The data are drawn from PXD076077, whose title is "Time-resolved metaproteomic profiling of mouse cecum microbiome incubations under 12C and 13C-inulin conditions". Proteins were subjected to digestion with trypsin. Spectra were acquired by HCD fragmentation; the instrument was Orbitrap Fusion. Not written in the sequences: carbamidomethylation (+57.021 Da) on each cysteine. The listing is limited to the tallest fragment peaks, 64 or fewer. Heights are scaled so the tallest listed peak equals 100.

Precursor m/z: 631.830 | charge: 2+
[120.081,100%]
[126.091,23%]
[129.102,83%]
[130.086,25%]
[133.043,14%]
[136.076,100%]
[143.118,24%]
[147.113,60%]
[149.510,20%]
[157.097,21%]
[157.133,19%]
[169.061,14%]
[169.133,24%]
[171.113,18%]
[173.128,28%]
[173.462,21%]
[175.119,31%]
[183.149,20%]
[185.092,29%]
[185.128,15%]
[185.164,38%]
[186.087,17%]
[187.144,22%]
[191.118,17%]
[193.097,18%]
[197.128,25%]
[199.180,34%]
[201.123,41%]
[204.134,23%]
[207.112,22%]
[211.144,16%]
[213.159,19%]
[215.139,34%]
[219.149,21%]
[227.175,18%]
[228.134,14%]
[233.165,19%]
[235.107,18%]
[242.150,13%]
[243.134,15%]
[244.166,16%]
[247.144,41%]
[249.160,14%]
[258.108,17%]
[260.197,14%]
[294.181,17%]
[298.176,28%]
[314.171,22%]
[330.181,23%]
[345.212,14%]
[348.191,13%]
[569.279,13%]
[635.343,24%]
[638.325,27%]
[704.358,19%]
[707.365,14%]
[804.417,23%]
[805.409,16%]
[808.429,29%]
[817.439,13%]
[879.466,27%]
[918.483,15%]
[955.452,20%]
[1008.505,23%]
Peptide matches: {"LSFLQQDHFK": "probable"}
Mods: none
Molecular formula: C59H87N15O16
Bond coverage: 4 of 9
Stretches of unproven order: L1-S2, L4-H8
Annotation:
Imm-F: 120.081
y1-H2O: 129.102
y1-NH3: 130.086
y1: 147.113
a2: 173.128
b2: 201.123
y2: 294.181
b3-H2O: 330.181
b3: 348.191